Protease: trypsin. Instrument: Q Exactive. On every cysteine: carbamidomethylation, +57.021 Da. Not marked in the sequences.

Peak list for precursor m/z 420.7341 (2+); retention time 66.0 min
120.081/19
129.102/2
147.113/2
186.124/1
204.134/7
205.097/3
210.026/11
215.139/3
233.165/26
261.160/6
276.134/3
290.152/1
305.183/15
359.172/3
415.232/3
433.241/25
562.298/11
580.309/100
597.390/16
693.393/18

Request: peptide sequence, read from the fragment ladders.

A precursor at m/z 420.7341 with charge 2+ means a neutral mass of 839.454 Da.

We read the y series from the C-terminus, starting from water plus a proton (19.018):
y1 147.113: +128.095 = K
y2 204.134: +57.021 = G
y3 305.183: +101.049 = T
y 433.241: +128.058 = perhaps Q, or A + G (order unknown)
y 580.309: +147.068 = F
y 693.393: +113.084 = L/I
Gap from the last y ion to MH+: 147.07 = F

From these steps alone: FLF<gap 128.058>TGK. L = Leu or Ile.

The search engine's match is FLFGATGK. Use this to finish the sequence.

128.058 = GA (calculated 128.059)
Its calculated mass is 839.454 Da, and the precursor gives 839.454.

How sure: 99%
Peak labels: Imm-F 120.081, y1-H2O 129.102, y1 147.113, y2-H2O 186.124, y2 204.134, internal FG 205.097, a2 233.165, b2 261.160, internal FGA 276.134, y3 305.183, y5-H2O 415.232, y5 433.241, y6-H2O 562.298, y6 580.309, y7 693.393